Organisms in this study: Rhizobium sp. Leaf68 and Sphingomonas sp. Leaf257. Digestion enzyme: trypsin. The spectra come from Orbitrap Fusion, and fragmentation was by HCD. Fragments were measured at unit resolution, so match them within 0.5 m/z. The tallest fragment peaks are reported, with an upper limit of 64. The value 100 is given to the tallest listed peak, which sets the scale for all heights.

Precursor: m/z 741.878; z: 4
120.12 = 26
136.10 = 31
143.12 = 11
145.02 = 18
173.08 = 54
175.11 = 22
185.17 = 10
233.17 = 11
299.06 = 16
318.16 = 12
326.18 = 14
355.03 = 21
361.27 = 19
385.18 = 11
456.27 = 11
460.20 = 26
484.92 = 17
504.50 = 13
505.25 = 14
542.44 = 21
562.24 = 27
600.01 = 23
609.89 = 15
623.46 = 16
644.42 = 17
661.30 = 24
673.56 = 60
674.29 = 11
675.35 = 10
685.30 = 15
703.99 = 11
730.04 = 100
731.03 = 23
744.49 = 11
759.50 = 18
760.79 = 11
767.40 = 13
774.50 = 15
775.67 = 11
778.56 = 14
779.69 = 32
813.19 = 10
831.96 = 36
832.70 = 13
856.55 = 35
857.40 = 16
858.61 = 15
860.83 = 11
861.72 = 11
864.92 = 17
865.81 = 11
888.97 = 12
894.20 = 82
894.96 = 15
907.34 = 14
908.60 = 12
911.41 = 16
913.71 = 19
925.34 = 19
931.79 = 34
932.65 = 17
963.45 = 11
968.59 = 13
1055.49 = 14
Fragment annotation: 730.04 (y13^2+) | 894.20 (y24^3+) | 673.56 (y12^2+) | 173.08 (b1) | 831.96 (y22^3+) | 856.55 (b7) | 931.79 (y25^3+) | 779.69 (y14^2+) | 136.10 (immonium Y) | 562.24 (y5) | 120.12 (immonium F) | 661.30 (y6) | 600.01 (y11^2+) | 175.11 (y1) | 542.44 (y10^2+) | 145.02 (a1) | 484.92 (y9^2+) | 857.40 (b7 iso1) | 911.41 (y8) | 774.50 (y7) | 1055.49 (y19^2+) | 968.59 (y9) | 456.27 (y8^2+) | 860.83 (y15^2+)
Ranked matches:
1. (+43.01)-ELSVDRIPYGAYVLFDDGHIVSKGDR [probable]
PTMs: carbamylation on the N-terminus; Calculated mass: 2963.4777 Da; Matched intensity: 56%; From protein: DNA-directed RNA polymerase subunit beta' (rpoC, A0A147I2Q2); Position in protein: 989-1014; Observed mass: 2963.483 Da; Residues whose order the peaks leave open: S3-V4, D5-I7, P8-A11, S22-D25